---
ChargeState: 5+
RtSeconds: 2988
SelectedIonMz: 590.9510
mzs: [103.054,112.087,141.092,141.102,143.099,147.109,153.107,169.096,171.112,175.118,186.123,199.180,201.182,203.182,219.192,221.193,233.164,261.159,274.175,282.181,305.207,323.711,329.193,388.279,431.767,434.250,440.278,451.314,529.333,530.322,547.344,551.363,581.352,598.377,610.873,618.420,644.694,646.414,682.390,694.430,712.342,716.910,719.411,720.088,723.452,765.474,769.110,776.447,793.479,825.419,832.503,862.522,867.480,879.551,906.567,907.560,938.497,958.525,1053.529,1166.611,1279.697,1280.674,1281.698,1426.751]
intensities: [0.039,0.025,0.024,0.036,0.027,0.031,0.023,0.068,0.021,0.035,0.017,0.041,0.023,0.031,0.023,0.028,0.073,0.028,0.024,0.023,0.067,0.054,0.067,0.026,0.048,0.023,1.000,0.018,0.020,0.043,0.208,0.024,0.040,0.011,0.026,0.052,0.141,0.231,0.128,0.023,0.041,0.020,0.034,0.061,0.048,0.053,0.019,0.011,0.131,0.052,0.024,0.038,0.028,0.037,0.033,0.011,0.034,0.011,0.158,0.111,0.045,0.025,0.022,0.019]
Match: K(+304.21)NVFIIGATNRPDIIDPAILRPGR [likely, 65%]; (+304.21)-KNVFIIGATNRPDIIDPAILRPGR [long shot, 30%]
These differ only in where the modification sits.
Neutral mass: 2949.719 Da
Assignments (first sequence):
Imm-R-NH3 112.09
int. PA-CO 141.10
int. PA 169.10
int. IG 171.11
y1 175.12
int. FI-CO 233.16
int. FI 261.16
b2++ 274.18
int. PAI 282.18
b3++ 323.71
y3 329.19
y8-NH3++ 431.77
y8++ 440.28
b2-H2O 529.33
y14+++ 530.32
b2 547.34
int. PAILR 551.36
y5-NH3 581.35
y5 598.38
y11++ 610.87
a3 618.42
y18+++ 644.69
b3 646.41
y19+++ 682.39
y6-NH3 694.43
y13++ 716.91
y20+++ 720.09
y7-NH3 765.47
y21+++ 769.11
b4-NH3 776.45
b4 793.48
y8-NH3 862.52
y8 879.55
b5 906.57

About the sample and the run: The peptides come from proteins digested with trypsin. Mass spectrometer: Q Exactive.